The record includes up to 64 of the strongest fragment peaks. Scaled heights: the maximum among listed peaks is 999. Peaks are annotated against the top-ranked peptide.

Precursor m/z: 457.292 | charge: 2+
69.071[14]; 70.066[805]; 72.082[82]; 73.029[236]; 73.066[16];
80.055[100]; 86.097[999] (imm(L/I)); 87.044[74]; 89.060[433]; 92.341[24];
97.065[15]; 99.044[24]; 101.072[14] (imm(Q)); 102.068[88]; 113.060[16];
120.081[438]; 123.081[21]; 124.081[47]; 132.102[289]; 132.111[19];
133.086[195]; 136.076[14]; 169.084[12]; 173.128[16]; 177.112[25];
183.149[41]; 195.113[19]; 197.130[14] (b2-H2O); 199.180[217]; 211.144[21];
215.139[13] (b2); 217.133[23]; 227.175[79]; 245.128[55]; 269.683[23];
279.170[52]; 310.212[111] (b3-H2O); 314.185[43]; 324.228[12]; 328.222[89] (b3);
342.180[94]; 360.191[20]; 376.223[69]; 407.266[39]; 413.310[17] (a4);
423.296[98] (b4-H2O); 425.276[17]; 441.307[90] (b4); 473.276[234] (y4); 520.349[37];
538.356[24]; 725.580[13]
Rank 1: TLLLIQGR
How sure: medium

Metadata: The sample was obtained from Danio rerio. Recorded for this sample: material: whole larvae; time: 6 days post fertilization. Digestion enzyme: trypsin. Data acquired on Q Exactive.